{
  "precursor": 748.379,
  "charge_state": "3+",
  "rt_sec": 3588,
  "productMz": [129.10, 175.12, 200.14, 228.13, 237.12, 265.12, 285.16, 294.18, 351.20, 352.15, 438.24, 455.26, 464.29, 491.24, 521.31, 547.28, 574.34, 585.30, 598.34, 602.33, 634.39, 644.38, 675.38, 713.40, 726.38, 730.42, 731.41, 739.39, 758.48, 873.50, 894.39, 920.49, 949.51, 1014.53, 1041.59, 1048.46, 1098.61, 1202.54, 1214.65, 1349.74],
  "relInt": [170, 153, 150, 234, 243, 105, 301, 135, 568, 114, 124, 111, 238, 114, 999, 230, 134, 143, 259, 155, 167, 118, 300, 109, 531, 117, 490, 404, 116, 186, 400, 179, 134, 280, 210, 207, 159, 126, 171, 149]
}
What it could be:
* ATC[Carbamidomethyl]APQHGAPGPGPADASK[Propionyl]VVAK, probability 0.40
Precursor neutral mass: 2242.115 Da
Explained peaks: y7 = 758.48, y8 +D = 873.50, y10 +PA = 1041.59, y11 +G = 1098.61, y12 2+ +P = 598.34, y14 +PG = 1349.74, y14 2+ = 675.38, y19 2+ = 920.49, b9 = 894.39, b11 +PG = 1048.46, b13 +PG = 1202.54, y1-H2O = 129.10, y2-H2O = 200.14, int(PQHGA) = 491.24

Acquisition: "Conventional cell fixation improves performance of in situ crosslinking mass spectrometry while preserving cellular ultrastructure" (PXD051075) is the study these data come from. Species in the dataset: Escherichia coli and Homo sapiens. The sample: strain: A549; material: cells; treatment: no fixation; dose: 1 mM labeling reagent; time: 30 min labeling; medium: Ham's F-12K with 10% FBS. The peptides come from proteins digested with trypsin. Fragment spectra were generated by HCD and measured on Orbitrap Eclipse.